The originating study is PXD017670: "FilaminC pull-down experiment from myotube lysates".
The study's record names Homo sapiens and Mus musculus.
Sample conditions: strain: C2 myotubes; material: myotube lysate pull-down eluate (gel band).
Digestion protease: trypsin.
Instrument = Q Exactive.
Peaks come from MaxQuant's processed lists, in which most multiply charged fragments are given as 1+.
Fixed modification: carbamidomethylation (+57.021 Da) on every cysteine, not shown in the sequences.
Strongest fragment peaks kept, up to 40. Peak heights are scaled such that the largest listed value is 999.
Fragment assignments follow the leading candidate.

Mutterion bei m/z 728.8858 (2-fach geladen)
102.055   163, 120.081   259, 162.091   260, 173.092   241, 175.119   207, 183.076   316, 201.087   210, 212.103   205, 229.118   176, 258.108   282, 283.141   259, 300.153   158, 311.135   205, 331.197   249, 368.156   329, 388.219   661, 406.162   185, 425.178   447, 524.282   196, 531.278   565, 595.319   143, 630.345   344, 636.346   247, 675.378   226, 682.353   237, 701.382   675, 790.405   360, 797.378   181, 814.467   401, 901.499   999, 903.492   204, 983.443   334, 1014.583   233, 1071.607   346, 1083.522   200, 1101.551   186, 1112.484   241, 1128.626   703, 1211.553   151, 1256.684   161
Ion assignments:
331.197,y3
388.219,y4
531.278,y5
630.345,y6
701.382,y7
814.467,y8
901.499,y9
1014.583,y10
1071.607,y11
1128.626,y12
1256.684,y14
201.087,b2
258.108,b3
183.076,b2-H2O
311.135,b4-H2O
368.156,b5-H2O
425.178,b6-H2O
102.055,a1
173.092,a2
300.153,VE[+14.0157]G internal
Plausible peptides:
#1 EAGAGGLSIAVE[+14.0157]GPSK | 0.90
Modifications: methylation on E12
Molecular formula: C62H105N17O23
Calculated monoisotopic mass: 1455.7569 Da
Mass error: +0.1 ppm
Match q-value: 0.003
Observed mass: 1455.757 Da
Order not shown by the fragments: E1-A2, P14-K16